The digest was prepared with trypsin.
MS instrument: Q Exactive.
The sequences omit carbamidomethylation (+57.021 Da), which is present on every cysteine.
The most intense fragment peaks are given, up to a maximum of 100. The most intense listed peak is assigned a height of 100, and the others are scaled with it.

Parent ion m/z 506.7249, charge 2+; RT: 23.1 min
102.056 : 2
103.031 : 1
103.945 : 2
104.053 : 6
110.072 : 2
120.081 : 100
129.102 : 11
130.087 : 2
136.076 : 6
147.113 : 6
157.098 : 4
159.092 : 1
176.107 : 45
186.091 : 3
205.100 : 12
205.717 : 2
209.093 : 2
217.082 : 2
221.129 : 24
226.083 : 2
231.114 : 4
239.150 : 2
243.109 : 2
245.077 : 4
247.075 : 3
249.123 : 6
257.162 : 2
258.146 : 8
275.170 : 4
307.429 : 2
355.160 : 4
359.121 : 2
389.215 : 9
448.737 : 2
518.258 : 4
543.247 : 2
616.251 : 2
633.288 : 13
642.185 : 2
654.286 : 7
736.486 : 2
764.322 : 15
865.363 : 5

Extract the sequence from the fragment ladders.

The neutral mass calculated from the precursor m/z 506.7249 and charge 2+ is 1011.435 Da.

In the y series, reading runs from the C-terminus and begins at water plus a proton (19.018):
y1 147.113: +128.095 = K
y2 275.170: +128.057 = Q
y3 389.215: +114.045 = N
y4 518.258: +129.043 = E
y5 633.288: +115.030 = D
y6 764.322: +131.034 = M
y7 865.363: +101.041 = T
MH+ exceeds the last y ion by 147.08, corresponding to F

With a calculated mass of 1011.433 Da, FTMDENQK is the matched peptide.

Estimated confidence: 0.99
Fragment annotation:
ion	m/z
Imm-E	102.06
Imm-M	104.05
Imm-F	120.08
y1-H2O	129.10
y1-NH3	130.09
y1	147.11
int DE-CO	217.08
a2	221.13
b2-H2O	231.11
int NQ	243.11
int DE	245.08
int MD	247.08
b2	249.12
y2-H2O	257.16
y2-NH3	258.15
y2	275.17
int DEN	359.12
y3	389.22
y4	518.26
y5-NH3	616.25
y5	633.29
y6	764.32
y7	865.36